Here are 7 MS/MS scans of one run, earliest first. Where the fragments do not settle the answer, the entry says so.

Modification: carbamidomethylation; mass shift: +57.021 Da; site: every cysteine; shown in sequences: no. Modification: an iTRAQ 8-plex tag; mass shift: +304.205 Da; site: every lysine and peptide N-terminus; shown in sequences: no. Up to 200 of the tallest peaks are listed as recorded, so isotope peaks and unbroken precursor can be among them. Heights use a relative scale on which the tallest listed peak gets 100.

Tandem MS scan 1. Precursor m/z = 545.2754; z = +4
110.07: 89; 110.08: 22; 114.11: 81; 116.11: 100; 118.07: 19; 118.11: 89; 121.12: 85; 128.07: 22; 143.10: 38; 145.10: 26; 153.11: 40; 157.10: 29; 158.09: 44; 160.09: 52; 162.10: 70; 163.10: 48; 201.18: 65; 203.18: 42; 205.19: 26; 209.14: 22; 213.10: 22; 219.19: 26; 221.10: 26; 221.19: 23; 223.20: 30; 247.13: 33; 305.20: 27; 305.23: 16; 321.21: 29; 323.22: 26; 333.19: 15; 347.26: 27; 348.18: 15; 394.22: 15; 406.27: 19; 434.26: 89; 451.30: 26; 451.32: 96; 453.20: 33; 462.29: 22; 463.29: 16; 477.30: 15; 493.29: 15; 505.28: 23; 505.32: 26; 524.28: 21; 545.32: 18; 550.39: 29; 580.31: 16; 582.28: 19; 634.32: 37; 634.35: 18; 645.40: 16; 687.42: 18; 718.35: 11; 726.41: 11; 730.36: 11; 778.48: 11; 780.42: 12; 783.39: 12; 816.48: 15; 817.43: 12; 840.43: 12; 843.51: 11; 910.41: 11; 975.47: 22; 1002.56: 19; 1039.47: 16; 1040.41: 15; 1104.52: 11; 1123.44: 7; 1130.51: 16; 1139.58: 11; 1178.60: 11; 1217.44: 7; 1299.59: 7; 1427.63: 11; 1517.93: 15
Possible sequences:
1) EAEM(+15.99)EEHWEHVK - 0.99
Theoretical neutral mass: 2177.0673 Da
Mass error: +2.4 ppm
Precursor neutral mass: 2177.072 Da
Ion assignments: 451.32 y1, 550.39 y2, 816.48 y4, 1002.56 y5, 582.28 y11³⁺, 434.26 b1, 505.28 b2, 634.32 b3, 910.41 b5, 1039.47 b6, 1427.63 b9-CH4SO, 406.27 a1, 477.30 a2, 110.07 H immonium, 114.11 tag reporter, 116.11 tag reporter, 118.11 tag reporter, 121.12 tag reporter

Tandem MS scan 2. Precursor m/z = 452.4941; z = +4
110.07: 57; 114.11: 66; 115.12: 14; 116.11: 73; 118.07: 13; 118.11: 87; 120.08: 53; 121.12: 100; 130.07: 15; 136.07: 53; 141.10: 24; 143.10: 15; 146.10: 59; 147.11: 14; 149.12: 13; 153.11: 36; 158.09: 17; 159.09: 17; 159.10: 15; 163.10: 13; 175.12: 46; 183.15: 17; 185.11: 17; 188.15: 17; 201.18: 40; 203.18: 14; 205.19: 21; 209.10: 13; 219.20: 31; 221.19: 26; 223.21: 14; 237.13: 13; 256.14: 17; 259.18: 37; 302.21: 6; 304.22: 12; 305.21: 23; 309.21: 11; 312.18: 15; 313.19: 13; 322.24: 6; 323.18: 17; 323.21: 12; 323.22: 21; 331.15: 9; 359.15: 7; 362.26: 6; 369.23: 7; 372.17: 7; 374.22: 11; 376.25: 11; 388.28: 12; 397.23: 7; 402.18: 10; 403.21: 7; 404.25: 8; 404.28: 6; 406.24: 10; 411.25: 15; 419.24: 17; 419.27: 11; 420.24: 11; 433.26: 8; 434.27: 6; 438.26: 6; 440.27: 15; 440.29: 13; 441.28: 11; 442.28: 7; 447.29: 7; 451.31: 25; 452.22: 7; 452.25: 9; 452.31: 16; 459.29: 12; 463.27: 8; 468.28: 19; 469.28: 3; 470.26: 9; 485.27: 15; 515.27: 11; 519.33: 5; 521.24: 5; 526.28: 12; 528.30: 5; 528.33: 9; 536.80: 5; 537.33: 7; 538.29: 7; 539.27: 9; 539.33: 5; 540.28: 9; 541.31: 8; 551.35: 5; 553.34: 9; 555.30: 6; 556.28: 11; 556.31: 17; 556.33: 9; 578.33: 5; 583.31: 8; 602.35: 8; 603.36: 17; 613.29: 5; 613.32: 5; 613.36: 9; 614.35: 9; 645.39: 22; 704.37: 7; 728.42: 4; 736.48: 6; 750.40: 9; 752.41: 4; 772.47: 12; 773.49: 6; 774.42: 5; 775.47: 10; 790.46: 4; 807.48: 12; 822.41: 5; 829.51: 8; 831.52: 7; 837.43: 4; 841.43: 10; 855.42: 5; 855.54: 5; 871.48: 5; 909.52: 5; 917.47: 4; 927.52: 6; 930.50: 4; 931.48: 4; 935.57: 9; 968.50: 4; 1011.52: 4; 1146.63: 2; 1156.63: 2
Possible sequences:
1) NHPWLELSDVHR - 0.50
Precursor neutral mass: 1805.947 Da
Ion assignments: 175.12 y1, 312.18 y2, 411.25 y3, 526.28 y4, 613.32 y5, 855.42 y7, 968.50 y8, 556.31 b2, 158.09 y1-NH3, 837.43 y7-H2O, 822.41 b4-NH3, 528.33 a2, 110.07 H immonium, 114.11 tag reporter, 115.12 tag reporter, 116.11 tag reporter, 118.11 tag reporter, 121.12 tag reporter

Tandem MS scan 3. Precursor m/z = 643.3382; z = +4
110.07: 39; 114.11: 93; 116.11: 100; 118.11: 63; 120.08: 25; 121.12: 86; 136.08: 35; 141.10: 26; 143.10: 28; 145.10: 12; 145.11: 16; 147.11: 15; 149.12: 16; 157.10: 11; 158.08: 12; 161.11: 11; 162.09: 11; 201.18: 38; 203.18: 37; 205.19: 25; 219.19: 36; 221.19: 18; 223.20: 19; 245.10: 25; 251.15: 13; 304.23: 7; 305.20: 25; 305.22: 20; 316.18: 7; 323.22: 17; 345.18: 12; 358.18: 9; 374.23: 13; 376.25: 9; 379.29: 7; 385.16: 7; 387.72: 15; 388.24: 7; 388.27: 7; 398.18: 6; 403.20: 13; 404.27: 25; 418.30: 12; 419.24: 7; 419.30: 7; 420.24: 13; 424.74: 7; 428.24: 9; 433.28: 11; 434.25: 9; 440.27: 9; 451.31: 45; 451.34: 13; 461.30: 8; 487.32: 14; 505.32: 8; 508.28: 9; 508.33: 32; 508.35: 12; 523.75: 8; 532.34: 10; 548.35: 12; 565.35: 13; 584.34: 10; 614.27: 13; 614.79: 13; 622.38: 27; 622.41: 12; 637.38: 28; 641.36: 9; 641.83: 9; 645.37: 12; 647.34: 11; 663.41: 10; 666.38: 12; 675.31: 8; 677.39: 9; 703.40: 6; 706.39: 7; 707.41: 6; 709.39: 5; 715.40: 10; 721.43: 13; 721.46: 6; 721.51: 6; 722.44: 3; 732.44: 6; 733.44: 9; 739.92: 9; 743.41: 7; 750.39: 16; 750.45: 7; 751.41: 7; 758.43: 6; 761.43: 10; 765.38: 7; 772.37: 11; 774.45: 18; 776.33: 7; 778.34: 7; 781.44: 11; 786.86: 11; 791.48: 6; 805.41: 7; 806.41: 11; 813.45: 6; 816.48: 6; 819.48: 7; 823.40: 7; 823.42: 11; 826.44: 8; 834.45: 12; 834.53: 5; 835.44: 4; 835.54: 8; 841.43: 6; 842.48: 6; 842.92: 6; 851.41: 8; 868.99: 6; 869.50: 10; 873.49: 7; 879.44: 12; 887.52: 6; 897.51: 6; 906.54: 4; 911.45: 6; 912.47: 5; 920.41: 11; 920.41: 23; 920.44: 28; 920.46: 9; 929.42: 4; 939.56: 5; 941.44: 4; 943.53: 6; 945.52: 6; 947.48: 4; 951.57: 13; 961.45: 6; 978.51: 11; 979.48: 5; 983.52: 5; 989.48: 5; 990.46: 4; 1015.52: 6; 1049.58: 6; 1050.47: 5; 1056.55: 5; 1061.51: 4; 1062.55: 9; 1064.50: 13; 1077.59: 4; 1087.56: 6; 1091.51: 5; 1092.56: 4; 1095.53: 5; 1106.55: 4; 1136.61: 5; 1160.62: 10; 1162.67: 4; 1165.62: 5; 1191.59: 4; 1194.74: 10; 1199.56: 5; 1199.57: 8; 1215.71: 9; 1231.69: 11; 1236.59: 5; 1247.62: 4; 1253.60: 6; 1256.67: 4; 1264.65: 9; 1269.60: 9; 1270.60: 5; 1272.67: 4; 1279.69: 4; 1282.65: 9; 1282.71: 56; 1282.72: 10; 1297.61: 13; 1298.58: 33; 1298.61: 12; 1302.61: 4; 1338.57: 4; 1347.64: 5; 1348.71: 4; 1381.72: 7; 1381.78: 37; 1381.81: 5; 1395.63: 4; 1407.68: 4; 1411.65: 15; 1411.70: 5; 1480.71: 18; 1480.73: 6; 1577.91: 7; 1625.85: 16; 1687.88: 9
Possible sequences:
1) DRNDNGSYALCLLHEGK - 0.99
Theoretical neutral mass: 2569.3168 Da
Mass error: +2.7 ppm
Precursor neutral mass: 2569.324 Da
Ion assignments: 451.31 y1, 508.33 y2, 637.38 y3, 774.45 y4, 387.72 y4²⁺, 887.52 y5, 1160.62 y7, 826.44 y12²⁺, 420.24 b1, 805.41 b4, 403.20 b4²⁺, 1297.61 b9, 869.50 y5-H2O, 1256.67 y8-NH3, 989.48 y15-NH3²⁺, 523.75 b7-NH3²⁺, 548.35 a2, 1269.60 a9, 110.07 H immonium, 136.08 Y immonium, 114.11 tag reporter, 116.11 tag reporter, 118.11 tag reporter, 121.12 tag reporter, 1270.60 a9 iso1, 1298.61 b9 iso1

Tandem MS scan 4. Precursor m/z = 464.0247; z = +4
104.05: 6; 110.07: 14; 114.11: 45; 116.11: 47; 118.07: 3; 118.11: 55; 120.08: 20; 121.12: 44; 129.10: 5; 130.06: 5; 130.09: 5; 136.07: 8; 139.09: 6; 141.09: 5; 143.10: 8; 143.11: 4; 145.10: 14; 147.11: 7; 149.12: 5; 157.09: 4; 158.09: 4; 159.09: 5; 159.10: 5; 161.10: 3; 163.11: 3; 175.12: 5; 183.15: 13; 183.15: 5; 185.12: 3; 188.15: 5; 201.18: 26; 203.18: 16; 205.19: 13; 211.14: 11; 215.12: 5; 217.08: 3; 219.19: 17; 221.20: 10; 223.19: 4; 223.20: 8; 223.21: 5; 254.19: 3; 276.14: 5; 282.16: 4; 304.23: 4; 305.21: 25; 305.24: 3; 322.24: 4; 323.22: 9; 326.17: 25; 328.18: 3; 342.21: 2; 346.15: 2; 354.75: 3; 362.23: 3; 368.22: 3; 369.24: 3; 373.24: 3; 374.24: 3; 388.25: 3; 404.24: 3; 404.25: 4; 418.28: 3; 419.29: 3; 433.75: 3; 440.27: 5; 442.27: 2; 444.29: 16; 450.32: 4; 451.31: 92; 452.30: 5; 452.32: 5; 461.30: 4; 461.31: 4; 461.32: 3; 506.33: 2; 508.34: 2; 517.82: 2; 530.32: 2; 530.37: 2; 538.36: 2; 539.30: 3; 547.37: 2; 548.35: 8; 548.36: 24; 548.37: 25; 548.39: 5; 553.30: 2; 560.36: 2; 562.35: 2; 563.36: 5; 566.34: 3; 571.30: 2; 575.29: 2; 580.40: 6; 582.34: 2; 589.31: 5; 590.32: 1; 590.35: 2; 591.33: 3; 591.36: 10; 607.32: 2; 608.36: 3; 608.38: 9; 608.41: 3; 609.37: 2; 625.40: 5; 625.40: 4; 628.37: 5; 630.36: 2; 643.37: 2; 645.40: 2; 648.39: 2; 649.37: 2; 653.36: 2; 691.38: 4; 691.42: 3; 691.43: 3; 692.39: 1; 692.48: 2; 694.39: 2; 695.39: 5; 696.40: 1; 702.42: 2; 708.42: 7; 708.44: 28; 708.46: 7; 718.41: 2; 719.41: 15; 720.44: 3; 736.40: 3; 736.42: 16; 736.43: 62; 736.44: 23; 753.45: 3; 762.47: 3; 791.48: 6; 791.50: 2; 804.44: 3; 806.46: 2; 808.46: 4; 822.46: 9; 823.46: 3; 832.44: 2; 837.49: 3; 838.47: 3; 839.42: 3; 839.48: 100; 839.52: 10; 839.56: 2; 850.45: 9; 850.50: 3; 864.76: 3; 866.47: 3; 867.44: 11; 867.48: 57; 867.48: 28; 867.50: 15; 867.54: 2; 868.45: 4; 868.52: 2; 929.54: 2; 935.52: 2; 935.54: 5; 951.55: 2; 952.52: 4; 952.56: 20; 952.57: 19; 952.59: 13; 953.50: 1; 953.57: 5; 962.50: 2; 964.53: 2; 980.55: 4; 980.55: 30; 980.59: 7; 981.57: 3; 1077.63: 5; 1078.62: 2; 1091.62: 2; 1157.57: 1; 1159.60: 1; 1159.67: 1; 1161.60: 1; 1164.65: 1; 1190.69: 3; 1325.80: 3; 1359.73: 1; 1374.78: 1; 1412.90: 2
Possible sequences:
1) RFQMIPLDPK - 0.99
Theoretical neutral mass: 1852.0854 Da
Mass error: -8.5 ppm
Precursor neutral mass: 1852.070 Da
Ion assignments: 451.31 y1, 548.37 y2, 461.31 b1, 608.38 b2, 736.44 b3, 867.48 b4, 980.55 b5, 1077.63 b6, 1190.69 b7, 653.36 b8²⁺, 645.40 y3-H2O, 1374.78 y9-H2O, 591.36 b2-NH3, 719.41 b3-NH3, 850.45 b4-NH3, 580.40 a2, 708.44 a3, 839.48 a4, 952.57 a5, 326.17 internal PLD, 104.05 M immonium, 114.11 tag reporter, 116.11 tag reporter, 118.11 tag reporter, 121.12 tag reporter, 452.32 y1 iso1, 953.57 a5 iso1

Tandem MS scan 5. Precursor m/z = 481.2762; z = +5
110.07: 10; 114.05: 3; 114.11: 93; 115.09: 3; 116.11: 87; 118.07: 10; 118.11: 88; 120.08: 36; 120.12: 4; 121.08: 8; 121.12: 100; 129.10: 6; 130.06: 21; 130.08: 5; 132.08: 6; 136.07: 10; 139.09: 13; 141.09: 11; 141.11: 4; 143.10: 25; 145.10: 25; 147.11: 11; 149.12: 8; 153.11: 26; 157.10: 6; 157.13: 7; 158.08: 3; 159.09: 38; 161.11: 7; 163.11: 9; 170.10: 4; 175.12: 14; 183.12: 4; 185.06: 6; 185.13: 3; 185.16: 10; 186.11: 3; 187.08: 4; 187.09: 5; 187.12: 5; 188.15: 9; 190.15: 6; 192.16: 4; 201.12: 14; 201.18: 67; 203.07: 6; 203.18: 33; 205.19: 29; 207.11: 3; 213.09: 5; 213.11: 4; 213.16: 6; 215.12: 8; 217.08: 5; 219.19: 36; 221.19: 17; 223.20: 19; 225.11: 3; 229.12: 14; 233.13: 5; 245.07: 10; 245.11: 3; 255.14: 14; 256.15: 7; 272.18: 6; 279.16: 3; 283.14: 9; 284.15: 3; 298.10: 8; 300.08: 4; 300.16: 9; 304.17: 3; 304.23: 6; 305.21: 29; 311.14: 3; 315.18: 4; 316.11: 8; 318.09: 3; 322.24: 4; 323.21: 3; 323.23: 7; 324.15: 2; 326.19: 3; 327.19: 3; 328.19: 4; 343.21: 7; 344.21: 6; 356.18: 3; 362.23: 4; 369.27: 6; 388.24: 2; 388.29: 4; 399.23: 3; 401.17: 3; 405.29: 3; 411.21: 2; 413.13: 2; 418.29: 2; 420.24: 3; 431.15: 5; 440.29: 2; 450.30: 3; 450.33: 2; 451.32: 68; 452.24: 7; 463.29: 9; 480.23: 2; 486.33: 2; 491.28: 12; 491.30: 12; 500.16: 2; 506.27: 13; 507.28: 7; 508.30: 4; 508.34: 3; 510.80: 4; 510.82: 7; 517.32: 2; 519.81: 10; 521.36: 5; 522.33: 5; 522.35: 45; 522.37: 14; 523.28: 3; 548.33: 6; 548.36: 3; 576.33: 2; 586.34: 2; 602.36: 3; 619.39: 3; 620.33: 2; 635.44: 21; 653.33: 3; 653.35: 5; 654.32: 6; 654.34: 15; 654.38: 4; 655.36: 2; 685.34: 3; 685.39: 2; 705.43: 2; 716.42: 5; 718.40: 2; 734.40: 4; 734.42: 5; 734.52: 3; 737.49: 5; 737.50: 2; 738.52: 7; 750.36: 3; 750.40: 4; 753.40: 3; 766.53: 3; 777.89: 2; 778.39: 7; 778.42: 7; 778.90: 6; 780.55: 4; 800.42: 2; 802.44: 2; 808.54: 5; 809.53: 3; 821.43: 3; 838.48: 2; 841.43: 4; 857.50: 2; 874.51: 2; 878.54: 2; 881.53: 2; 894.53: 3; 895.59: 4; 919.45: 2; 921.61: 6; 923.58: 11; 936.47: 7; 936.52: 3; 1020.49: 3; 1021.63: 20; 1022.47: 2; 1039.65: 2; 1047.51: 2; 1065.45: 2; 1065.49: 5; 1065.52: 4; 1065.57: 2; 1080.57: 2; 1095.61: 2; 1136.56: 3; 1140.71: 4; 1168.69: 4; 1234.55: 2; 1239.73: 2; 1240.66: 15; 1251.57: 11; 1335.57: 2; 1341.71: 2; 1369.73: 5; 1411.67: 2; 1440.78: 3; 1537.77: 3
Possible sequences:
1) WKDSDEADLVLAK - 0.99
Theoretical neutral mass: 2401.3621 Da
Mass error: -7.3 ppm
Precursor neutral mass: 2401.345 Da
Ion assignments: 451.32 y1, 522.35 y2, 635.44 y3, 734.52 y4, 491.30 b1, 923.58 b2, 519.81 b3²⁺, 1240.66 b5, 1369.73 b6, 778.39 b8²⁺, 510.80 b3-H2O²⁺, 1537.77 b8-H2O, 463.29 a1, 895.59 a2, 298.10 internal DEA-H2O, 300.08 internal DSD-H2O, 316.11 internal DEA, 318.09 internal DSD, 159.09 W immonium, 305.21 intact tag, 114.11 tag reporter, 116.11 tag reporter, 118.11 tag reporter, 120.12 tag reporter, 121.12 tag reporter

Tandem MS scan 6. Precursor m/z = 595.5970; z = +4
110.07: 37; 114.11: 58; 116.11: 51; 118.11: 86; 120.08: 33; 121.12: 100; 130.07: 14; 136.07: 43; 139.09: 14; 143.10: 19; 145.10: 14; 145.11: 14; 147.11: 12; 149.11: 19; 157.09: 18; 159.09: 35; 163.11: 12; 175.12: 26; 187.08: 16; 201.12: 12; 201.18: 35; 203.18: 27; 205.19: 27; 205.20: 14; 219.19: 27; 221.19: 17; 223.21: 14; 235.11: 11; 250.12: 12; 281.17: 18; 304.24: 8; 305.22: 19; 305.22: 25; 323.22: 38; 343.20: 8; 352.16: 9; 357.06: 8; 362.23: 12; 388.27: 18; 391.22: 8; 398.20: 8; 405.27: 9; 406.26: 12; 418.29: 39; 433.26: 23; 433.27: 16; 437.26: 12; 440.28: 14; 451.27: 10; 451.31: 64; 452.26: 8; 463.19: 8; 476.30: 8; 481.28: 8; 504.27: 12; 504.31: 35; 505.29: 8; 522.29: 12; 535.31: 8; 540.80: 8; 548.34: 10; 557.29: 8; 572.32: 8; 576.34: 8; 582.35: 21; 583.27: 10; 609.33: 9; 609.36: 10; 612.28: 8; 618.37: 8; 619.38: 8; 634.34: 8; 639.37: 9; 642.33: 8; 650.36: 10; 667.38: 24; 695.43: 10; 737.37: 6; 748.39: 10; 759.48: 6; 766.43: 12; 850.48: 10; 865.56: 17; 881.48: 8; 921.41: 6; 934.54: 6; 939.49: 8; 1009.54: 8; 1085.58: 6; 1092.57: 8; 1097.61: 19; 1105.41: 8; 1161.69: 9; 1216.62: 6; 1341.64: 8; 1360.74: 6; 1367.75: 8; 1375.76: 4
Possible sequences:
1) QAYVDKLEELMK - 0.99
Theoretical neutral mass: 2378.3647 Da
Mass error: -2.5 ppm
Precursor neutral mass: 2378.359 Da
Ion assignments: 451.31 y1, 582.35 y2, 695.43 y3, 433.27 b1, 504.31 b2, 667.38 b3, 766.43 b4, 881.48 b5, 405.27 a1, 476.30 a2, 639.37 a3, 136.07 Y immonium, 114.11 tag reporter, 116.11 tag reporter, 118.11 tag reporter, 121.12 tag reporter

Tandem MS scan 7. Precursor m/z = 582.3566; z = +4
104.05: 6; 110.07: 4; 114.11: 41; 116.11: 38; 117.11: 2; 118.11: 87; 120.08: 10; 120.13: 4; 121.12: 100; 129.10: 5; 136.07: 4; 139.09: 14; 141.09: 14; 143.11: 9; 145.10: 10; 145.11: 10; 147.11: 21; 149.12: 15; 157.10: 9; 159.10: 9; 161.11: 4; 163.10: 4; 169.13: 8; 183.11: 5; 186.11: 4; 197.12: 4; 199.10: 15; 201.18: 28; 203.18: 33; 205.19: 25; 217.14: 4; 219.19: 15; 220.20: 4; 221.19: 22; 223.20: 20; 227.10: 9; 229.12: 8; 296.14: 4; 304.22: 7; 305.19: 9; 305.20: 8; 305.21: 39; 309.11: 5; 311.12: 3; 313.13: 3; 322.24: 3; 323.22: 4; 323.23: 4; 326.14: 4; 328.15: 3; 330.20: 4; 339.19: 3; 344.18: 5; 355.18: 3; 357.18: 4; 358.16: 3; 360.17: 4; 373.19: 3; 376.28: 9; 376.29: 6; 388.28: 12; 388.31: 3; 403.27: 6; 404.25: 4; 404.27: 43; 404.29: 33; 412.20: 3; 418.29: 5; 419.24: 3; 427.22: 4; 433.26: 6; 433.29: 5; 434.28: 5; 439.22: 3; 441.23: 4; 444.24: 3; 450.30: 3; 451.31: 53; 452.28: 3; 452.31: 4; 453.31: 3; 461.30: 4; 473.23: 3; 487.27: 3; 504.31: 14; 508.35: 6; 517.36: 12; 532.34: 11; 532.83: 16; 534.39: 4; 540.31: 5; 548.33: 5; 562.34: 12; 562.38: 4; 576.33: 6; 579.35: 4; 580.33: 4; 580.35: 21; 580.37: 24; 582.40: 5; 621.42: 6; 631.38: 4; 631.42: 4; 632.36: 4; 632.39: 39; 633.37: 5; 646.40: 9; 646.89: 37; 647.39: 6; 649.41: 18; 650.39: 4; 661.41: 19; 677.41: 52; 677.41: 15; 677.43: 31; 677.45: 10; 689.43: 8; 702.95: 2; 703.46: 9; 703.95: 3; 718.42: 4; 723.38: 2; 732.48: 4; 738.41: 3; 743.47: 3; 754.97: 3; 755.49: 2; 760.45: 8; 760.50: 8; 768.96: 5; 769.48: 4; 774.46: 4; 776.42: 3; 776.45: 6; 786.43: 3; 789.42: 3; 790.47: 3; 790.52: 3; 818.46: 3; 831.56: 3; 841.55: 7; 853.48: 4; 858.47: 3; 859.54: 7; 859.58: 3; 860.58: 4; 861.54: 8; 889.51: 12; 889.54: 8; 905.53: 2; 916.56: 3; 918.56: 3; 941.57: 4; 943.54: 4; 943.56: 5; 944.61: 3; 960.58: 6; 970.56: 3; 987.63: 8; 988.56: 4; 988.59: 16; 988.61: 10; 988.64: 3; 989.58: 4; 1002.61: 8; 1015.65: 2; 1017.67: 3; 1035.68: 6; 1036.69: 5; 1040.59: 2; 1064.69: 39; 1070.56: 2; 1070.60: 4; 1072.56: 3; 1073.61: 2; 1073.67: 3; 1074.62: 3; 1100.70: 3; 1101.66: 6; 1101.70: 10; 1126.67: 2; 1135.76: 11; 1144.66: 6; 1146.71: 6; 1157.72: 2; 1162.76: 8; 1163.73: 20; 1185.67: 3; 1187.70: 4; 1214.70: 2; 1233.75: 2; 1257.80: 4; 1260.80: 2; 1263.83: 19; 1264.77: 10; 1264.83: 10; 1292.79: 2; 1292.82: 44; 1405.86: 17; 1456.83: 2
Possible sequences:
1) VLDKVELMLPEK - 0.98
Theoretical neutral mass: 2325.4110 Da
Mass error: -5.9 ppm
Precursor neutral mass: 2325.397 Da
Ion assignments: 451.31 y1, 580.37 y2, 677.41 y3, 905.53 y10²⁺, 517.36 b2, 632.39 b3, 1064.69 b4, 1163.73 b5, 1292.82 b6, 646.89 b6²⁺, 1405.86 b7, 768.96 b8²⁺, 562.34 y2-H2O, 330.20 y3-H2O²⁺, 1146.71 b5-NH3, 760.45 b8-NH3²⁺, 376.29 a1, 1036.69 a4, 1135.76 a5, 661.41 internal LDK, 104.05 M immonium, 305.21 intact tag, 114.11 tag reporter, 116.11 tag reporter, 117.11 tag reporter, 118.11 tag reporter, 121.12 tag reporter, 452.31 y1 iso1

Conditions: Taxonomy: Felis catus. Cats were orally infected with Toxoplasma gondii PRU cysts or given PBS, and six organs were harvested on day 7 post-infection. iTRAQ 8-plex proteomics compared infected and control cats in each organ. Recorded for this sample: time: 7 days post-infection. Proteins were cut into peptides with trypsin. Acquired on TripleTOF 5600.